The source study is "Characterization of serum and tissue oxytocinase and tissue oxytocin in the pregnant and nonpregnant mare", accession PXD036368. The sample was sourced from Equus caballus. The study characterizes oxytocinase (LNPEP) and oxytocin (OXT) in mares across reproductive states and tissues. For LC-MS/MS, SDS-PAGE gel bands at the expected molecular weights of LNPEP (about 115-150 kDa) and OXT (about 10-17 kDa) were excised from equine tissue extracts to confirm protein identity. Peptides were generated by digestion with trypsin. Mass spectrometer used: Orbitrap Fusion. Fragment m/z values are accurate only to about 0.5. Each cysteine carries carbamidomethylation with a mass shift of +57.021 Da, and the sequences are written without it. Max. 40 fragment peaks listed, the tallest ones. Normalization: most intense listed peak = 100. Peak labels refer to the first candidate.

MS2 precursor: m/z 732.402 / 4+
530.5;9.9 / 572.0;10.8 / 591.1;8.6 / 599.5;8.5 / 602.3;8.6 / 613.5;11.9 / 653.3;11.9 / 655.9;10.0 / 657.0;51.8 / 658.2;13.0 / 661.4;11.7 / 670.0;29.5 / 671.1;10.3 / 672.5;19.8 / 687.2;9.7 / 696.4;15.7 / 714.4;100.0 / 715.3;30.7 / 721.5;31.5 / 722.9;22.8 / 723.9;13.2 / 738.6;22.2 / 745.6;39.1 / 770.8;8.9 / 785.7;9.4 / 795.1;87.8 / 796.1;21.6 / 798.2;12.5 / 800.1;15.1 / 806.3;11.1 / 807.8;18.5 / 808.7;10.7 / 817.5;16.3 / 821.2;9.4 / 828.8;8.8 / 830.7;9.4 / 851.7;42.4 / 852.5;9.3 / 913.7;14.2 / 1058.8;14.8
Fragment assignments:
- y10++, 572.0
- y12++ +GL, 657.0
- y13++ +E, 721.5
- y14++ +F, 795.1
- y14+++, 530.5
- y15++ +L, 851.7
- y19++, 1058.8
- b11++, 613.5
- b12++ +L, 670.0
Matches: {"LKDINNIADDLLFEGLLTPEGTQIRK": "low"}